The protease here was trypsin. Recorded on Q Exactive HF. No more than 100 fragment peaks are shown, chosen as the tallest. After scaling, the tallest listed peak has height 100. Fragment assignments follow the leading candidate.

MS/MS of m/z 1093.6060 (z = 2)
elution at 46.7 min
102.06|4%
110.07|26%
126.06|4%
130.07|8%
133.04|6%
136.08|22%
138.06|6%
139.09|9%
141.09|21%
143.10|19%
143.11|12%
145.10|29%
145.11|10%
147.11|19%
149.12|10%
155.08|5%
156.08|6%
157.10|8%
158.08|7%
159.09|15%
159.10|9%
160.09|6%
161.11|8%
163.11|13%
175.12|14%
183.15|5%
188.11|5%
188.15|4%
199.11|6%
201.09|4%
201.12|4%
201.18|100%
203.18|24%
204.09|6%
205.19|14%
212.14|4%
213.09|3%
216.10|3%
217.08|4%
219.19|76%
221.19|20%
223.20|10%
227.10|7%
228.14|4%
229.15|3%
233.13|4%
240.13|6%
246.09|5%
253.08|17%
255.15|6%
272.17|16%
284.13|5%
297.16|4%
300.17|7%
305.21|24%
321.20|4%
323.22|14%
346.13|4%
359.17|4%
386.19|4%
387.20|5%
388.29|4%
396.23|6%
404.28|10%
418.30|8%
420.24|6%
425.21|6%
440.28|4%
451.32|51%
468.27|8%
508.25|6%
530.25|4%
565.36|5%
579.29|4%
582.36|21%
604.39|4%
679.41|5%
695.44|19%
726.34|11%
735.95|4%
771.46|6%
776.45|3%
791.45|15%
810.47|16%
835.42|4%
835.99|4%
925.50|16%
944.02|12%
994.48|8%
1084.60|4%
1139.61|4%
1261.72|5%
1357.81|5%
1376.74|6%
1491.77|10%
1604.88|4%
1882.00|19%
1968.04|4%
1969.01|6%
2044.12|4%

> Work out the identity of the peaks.
451.32 [y1 +K[iTRAQ8plex]], 582.36 [y2 +M], 695.44 [y3 +I], 810.47 [y4 +D], 925.50 [y5 +D], 1357.81 [y6 +K[iTRAQ8plex]], 679.41 [y6^2+], 735.95 [y7^2+ +L], 771.46 [y8^2+ +A], 835.99 [y9^2+ +E], 944.02 [y11^2+ +SE], 300.17 [b2 +WL], 387.20 [b3 +S], 1261.72 [b8], 1376.74 [b9 +D], 1491.77 [b10 +D], 1604.88 [b11 +I], 272.17 [a2], 1084.60 [parent-H2O^2+], 346.13 [int SEE], 776.45 [int LK[iTRAQ8plex]DD], 102.06 [imm E], 159.09 [imm W]

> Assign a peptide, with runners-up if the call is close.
{"WLSEEALK[iTRAQ8plex]DDIMK[iTRAQ8plex]": "99%"}

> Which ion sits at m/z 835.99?
The signal at m/z 835.99 is annotated y9^2+: the last 9 residues (EALKDDIMK), charge 2+.

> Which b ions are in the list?
b2, b3, b8, b9, b10 and b11.